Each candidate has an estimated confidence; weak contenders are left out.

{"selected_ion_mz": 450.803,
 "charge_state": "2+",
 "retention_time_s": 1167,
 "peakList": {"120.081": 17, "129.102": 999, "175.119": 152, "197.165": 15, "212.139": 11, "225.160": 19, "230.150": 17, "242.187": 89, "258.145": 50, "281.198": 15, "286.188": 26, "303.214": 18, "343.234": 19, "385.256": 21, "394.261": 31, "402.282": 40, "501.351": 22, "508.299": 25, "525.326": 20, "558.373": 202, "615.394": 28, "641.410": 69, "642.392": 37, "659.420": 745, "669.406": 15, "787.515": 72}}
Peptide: IKTGVVKR (confidence 0.99)
Modifications: none
Share of listed intensity explained: 59%
Organism: Homo sapiens
Measured neutral mass: 899.591 Da
Fragment ions: 175.119 -> y_1, 303.214 -> y_2, 402.282 -> y_3, 501.351 -> y_4, 558.373 -> y_5, 659.420 -> y_6, 787.515 -> y_7, 394.261 -> y_7^2, 242.187 -> b_2, 343.234 -> b_3, 286.188 -> y_2-NH3, 385.256 -> y_3-NH3, 641.410 -> y_6-H2O, 642.392 -> y_6-NH3, 225.160 -> b_2-NH3, 212.139 -> int. KT-H2O, 230.150 -> int. KT, 258.145 -> int. TGV

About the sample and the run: Sample from Homo sapiens. Recorded for this sample: clinical group: histologically normal; time: adult; material: rectum; extract: basic reversed-phase peptide fractionation; method: basic reversed-phase fractionation, LTQ Orbitrap Elite; fraction: 24. The sample was digested using trypsin. The experiment used HCD for fragmentation.